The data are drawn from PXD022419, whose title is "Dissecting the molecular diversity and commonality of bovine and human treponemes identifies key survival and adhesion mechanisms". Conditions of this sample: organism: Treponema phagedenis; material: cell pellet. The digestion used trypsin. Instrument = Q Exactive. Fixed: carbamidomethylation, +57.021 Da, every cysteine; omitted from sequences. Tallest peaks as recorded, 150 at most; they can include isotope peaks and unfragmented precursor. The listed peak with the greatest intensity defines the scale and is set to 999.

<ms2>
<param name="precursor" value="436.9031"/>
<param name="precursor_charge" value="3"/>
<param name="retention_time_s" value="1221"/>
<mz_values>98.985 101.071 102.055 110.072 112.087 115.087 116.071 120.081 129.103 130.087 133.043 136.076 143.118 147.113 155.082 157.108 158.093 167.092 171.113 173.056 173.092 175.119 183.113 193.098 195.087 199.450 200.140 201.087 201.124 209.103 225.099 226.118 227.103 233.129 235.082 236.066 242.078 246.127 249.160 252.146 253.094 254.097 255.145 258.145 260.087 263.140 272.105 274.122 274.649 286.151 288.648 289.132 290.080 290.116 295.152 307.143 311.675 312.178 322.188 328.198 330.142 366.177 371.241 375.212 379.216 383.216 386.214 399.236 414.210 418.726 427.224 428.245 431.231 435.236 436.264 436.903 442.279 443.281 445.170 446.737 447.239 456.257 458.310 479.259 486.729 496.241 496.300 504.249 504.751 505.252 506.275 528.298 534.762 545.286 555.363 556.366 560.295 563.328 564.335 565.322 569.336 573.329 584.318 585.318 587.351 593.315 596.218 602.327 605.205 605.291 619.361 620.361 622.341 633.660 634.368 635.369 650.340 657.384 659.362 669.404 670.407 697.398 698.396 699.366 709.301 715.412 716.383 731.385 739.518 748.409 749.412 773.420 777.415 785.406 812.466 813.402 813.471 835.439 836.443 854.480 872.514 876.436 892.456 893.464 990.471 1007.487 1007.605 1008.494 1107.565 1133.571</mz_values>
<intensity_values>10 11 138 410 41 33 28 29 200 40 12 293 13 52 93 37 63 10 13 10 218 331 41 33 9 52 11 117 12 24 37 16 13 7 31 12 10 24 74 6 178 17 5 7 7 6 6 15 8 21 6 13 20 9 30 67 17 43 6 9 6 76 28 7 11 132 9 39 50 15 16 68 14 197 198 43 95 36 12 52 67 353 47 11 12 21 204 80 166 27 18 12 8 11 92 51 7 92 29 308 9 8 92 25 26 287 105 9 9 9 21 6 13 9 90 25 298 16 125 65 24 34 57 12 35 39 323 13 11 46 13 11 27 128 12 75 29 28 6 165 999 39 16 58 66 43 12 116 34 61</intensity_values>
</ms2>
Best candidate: REIGHGYLAHR (very strong)
Modifications: none; Molecular formula: C57H89N21O15; Mass error: +2.1 ppm; Share of listed intensity explained: 40%; Bond coverage: 9 of 10; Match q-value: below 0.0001; Protein: Polyribonucleotide nucleotidyltransferase (pnp, A0A0B7H0R7); Neutral mass: 1307.687 Da; Order taken from the database: R1-E2
Peak assignments: imm. E at 102.055, imm. H at 110.072, imm. R-NH3 at 112.087, imm. Y at 136.076, y1-H2O at 157.108, y1-NH3 at 158.093, y1 at 175.119, b2 at 286.151, b5-NH3++ at 288.648, y2-NH3 at 295.152, y2 at 312.178, int. LAH at 322.188, a3 at 371.241, y3 at 383.216, b3 at 399.236, y7++ at 427.224, p-NH3+++ at 431.231, p+++ at 436.903, b4 at 456.257, y4 at 496.300, a5 at 565.322, b5 at 593.315, a6 at 622.341, b6 at 650.340, y5 at 659.362, y6 at 716.383, a7 at 785.406, b7 at 813.402